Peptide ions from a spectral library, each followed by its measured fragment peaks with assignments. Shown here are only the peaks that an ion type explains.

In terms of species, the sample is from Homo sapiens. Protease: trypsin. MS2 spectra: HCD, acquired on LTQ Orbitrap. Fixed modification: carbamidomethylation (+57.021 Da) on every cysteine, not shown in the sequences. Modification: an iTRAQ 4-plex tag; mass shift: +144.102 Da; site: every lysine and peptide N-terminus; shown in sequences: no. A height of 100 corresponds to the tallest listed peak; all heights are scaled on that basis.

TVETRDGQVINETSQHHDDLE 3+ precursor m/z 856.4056
110.0710	47	immonium H
145.1080	15	intact tag
246.1577	11	b1
368.1203	12	int(HDD)
373.1816	11	int(TRD)
423.7256	100	b6²⁺
474.2687	42	b3
481.2039	13	int(HDDL)
516.2646	45	b8²⁺
565.7983	13	b9²⁺
622.3406	22	b10²⁺
628.2570	34	y5
679.3636	15	b11²⁺
679.8633	21	b11²⁺+i
846.4440	13	b6
How sure: 99%

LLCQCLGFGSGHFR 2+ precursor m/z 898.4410
110.0712	75	immonium H
120.0808	99	immonium F
133.0423	11	immonium C(cam)
145.1087	100	intact tag
158.0917	20	y1-NH3
175.1182	26	y1
230.1975	13	a1
258.1928	27	b1
322.1879	22	y2
371.2766	13	b2
459.2461	17	y3
503.3134	36	a3
516.2667	21	y4
531.3039	23	b3
659.3651	40	b4
660.3179	48	y6
864.4094	17	y8
How sure: 99%